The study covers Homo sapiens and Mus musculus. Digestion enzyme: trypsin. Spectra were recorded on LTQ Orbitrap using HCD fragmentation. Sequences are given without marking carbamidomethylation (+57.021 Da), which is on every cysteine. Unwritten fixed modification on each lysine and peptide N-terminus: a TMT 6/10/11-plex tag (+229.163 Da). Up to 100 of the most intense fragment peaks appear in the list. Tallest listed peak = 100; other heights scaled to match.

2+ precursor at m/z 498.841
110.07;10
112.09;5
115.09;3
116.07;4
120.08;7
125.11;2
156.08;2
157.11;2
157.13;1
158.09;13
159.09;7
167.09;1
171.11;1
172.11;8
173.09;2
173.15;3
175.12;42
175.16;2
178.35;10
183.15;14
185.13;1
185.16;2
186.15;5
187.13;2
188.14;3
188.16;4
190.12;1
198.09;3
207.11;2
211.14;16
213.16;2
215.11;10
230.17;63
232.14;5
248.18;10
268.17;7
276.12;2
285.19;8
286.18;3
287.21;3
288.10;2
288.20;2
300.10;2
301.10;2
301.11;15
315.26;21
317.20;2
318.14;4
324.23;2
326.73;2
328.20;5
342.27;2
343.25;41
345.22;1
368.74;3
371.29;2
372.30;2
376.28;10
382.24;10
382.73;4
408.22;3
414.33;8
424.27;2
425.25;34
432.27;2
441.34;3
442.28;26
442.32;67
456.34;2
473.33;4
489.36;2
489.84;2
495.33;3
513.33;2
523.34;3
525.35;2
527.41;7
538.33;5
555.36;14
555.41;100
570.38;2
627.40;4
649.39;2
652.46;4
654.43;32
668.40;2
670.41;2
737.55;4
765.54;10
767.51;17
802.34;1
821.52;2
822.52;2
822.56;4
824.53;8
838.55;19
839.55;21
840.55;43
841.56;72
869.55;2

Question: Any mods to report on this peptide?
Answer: No modification to report.

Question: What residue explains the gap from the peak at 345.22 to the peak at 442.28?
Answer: Taking the difference yields 97.06, in agreement with proline (P), residue mass 97.05.

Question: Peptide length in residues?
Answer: Peptide length = 7 residues.

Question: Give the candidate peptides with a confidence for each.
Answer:
- LVLPLGR (confidence 99%)

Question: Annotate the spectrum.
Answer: 112.09 [imm. R-17] | 157.11 [y1-18] | 158.09 [y1-17] | 171.11 [int. LG] | 175.12 [y1] | 183.15 [int. LP-28] | 185.16 [int. VL-28] | 211.14 [int. LP] | 213.16 [int. VL] | 215.11 [y2-17] | 230.17 [tag ion] | 232.14 [y2] | 268.17 [int. PLG] | 315.26 [a1] | 324.23 [int. LPL] | 328.20 [y3-17] | 343.25 [b1] | 345.22 [y3] | 414.33 [a2] | 424.27 [y4-18] | 425.25 [y4-17] | 442.28 [y4] | 442.32 [b2] | 489.84 [precursor-18^2+] | 527.41 [a3] | 538.33 [y5-17] | 555.36 [y5] | 555.41 [b3] | 652.46 [b4] | 654.43 [y6] | 737.55 [a5] | 765.54 [b5] | 822.56 [b6]